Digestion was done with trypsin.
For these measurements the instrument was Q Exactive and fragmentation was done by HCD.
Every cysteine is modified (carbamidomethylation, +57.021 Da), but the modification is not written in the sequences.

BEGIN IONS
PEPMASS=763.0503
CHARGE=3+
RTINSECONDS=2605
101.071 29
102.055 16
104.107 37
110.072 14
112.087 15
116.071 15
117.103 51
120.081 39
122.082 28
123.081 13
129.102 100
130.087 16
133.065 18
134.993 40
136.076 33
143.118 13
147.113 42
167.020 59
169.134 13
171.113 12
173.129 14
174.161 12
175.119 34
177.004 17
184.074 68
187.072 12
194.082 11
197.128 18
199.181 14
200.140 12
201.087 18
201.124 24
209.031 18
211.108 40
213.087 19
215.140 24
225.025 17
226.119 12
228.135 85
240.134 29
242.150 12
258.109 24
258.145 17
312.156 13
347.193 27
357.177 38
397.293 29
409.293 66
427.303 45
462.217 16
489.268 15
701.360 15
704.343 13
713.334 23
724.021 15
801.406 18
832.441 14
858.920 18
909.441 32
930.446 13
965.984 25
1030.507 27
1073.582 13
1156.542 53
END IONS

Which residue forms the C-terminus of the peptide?
K (lysine).

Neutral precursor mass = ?
2286.129 Da, i.e. (m/z − 1.00728) × 3.

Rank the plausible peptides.
VQELTDAEAEQLQKELDAEK (prob. 0.99)

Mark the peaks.
129.102 y1-H2O, 228.135 b2, 147.113 y1, 211.108 b2-NH3, 357.177 b3, 909.441 y16^2+, 101.071 immonium Q, 347.193 y3, 1030.507 y18^2+, 965.984 y17^2+, 801.406 y14^2+, 858.920 y15^2+, 258.145 y2-H2O, 130.087 y1-NH3, 462.217 y4, 102.055 immonium E, 701.360 y12^2+, 832.441 y7, 1073.582 y9, 704.343 y6, 200.140 a2

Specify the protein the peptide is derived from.
Nuclear migration protein nudC (BOX15_Mlig027477g1, A0A267FD95), residues 107 to 126; it is shared, with other genes numbering 3.

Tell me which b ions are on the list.
b2 and b3.